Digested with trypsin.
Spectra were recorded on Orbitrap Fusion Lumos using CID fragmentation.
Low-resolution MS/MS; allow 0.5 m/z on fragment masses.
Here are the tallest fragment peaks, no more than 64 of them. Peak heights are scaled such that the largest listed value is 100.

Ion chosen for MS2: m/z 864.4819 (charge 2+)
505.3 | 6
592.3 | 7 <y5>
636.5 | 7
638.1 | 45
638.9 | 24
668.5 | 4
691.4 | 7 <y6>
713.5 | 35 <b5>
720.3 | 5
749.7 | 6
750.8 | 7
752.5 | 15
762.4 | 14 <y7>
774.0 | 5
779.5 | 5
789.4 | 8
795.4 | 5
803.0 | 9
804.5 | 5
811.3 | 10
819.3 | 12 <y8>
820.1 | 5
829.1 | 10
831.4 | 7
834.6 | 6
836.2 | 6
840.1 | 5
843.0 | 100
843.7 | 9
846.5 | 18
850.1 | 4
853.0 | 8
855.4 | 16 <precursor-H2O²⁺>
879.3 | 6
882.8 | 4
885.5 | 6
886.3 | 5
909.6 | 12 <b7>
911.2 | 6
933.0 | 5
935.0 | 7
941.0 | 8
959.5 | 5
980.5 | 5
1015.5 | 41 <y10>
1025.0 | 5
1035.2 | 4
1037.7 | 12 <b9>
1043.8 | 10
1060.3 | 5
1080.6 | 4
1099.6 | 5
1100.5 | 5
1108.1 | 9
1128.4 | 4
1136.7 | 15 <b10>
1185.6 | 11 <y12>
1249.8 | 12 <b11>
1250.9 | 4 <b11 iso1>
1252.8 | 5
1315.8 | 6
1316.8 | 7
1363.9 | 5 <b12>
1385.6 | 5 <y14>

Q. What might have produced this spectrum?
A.
#1 (+229.16)-ISLGLPVGAVINC(+57.02)AD: 99%